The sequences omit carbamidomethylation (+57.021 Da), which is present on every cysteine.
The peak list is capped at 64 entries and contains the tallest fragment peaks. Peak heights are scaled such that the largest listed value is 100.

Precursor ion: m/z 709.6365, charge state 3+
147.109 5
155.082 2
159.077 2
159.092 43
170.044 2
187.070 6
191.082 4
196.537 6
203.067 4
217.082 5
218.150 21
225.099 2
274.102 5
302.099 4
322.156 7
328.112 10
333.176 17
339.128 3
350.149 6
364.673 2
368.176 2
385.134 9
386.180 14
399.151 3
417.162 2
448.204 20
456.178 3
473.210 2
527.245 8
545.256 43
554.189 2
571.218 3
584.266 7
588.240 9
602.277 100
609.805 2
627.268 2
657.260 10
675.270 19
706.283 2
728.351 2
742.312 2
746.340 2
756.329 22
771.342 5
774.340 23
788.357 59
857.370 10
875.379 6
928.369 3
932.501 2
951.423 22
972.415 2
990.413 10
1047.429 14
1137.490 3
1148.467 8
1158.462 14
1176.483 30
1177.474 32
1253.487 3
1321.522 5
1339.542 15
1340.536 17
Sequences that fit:
1. TFHSDSVTDGEYWGPN(+0.98)DAK [99%]
PTMs: deamidation on N16; Calculated mass: 2125.8865 Da; Precursor mass error: +0.6 ppm; Intensity explained: 88%; Bond coverage: 15 of 18; Source protein: Methyltransferase (SMACR_09545, A0A8S8ZWZ3); Protein positions: 102-120; Organism: Sordaria macrospora; Observed mass: 2125.888 Da; Residues whose order the peaks leave open: T1-H3, A18-K19
Fragment matches:
  218.150 y2
  333.176 y3
  448.204 y4
  545.256 y5
  602.277 y6
  788.357 y7
  951.423 y8
  1137.490 y10
  386.180 b3
  473.210 b4
  588.240 b5
  675.270 b6
  774.340 b7
  875.379 b8
  990.413 b9
  1047.429 b10
  1176.483 b11
  1339.542 b12
  527.245 y5-H2O
  584.266 y6-H2O
  771.342 y7-NH3
  368.176 b3-H2O
  657.260 b6-H2O
  756.329 b7-H2O
  857.370 b8-H2O
  972.415 b9-H2O
  1158.462 b11-H2O
  1321.522 b12-H2O
  746.340 a7
  155.082 GP internal
  159.077 GE-CO internal
  187.070 GE internal
  203.067 SD internal
  217.082 TD internal
  225.099 HS internal
  274.102 TDG internal
  302.099 DGE internal
  322.156 YW-CO internal
  328.112 PN(+0.98)D internal
  350.149 YW internal
  385.134 GPN(+0.98)D internal
  399.151 PN(+0.98)DA internal
  159.092 Imm-W
  1340.536 b12 13C

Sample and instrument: The sample derives from Sordaria macrospora. Sample conditions: strain: R19027 (wild type); genotype: wild type; genome: PRJNA391581; material: mycelium; time: 7 days; medium: BMM liquid medium; method: trypsin digestion, pH 8. Proteins were digested with trypsin.